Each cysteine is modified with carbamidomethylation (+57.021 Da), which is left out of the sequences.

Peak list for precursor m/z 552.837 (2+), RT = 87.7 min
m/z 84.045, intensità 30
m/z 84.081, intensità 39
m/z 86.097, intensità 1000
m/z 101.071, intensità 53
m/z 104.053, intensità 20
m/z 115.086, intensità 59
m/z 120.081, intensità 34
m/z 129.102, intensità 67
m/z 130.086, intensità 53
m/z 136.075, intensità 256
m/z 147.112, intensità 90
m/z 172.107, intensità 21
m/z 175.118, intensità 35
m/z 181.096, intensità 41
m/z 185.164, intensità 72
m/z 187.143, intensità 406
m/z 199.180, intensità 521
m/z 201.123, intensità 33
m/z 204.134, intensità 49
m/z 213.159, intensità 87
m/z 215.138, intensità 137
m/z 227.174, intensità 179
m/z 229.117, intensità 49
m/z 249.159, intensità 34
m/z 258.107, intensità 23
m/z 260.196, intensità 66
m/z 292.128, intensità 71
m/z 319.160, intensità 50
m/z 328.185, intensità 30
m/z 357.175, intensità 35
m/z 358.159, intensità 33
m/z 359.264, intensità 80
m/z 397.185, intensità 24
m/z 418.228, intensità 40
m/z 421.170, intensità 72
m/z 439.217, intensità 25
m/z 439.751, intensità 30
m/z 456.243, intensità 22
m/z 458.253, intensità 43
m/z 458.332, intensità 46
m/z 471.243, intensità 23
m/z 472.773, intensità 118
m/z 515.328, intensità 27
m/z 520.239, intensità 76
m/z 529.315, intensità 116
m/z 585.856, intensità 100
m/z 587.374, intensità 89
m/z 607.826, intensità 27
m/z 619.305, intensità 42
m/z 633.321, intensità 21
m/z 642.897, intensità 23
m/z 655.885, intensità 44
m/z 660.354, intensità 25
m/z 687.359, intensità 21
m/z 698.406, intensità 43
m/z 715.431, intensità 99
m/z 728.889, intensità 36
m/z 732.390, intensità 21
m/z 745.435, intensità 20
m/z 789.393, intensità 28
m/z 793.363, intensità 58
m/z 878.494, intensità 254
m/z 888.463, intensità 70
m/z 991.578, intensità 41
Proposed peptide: LLYQEVVLK
Probability correct: 99%
Modified residues: none; Share of listed intensity explained: 66%
Peak annotations:
84.045	imm(E-H2O)
84.081	imm(K-NH3)
86.097	imm(L/I)
101.071	imm(Q)
129.102	y1-H2O
130.086	y1-NH3
136.075	imm(Y)
147.112	y1
185.164	internal VL-CO
199.180	a2
201.123	internal EV-CO
213.159	internal VL
227.174	b2
229.117	internal EV
258.107	internal QE
260.196	y2
292.128	internal YQ
328.185	internal EVV
357.175	internal QEV
359.264	y3
421.170	internal YQE
439.751	y7(2+)
456.243	internal QEVV
458.332	y4
520.239	internal YQEV
587.374	y5
698.406	y6-NH3
715.431	y6
878.494	y7
991.578	y8

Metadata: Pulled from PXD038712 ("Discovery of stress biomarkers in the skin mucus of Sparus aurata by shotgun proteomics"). Sample: Sparus aurata. Experimental condition: material: skin mucus; treatment: hypoxia. Digestion protease: trypsin. The mass spectrometer used for acquisition was Q Exactive.